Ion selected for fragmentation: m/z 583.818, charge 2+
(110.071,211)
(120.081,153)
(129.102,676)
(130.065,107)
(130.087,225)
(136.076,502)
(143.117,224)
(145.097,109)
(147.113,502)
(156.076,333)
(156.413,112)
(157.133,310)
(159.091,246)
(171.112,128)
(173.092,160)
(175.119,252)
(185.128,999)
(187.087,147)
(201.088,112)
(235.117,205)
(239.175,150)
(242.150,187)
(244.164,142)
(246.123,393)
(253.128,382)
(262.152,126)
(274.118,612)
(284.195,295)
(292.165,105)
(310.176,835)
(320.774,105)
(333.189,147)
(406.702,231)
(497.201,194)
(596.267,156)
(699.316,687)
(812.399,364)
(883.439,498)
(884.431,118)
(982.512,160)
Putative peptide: IAVALGENHSR (0.99)
Modifications: none; Formula: C49H83N17O16; Monoisotopic mass: 1165.6204 Da; Intensity explained: 37%; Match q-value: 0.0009; Protein's organism: Homo sapiens
Ion assignments: 175.12 [y1+]; 262.15 [y2+]; 699.32 [y6+]; 812.40 [y7+]; 406.70 [y7++]; 883.44 [y8+]; 982.51 [y9+]; 185.13 [b2+]; 284.20 [b3+]; 157.13 [a2+]; 242.15 [internal AVA]; 110.07 [H immonium]

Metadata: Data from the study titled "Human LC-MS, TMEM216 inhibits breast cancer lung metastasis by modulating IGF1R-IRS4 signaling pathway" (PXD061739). Sample: Homo sapiens. Recorded for this sample: strain: 293FT; material: cells; genotype: Flag-TMEM216 expression; treatment: Flag pull-down, bait TMEM216; extract: anti-Flag affinity eluate, SDS-PAGE gel band. Protease for the digest: trypsin. The peptide ions were fragmented by HCD; the mass spectrometer was Q Exactive.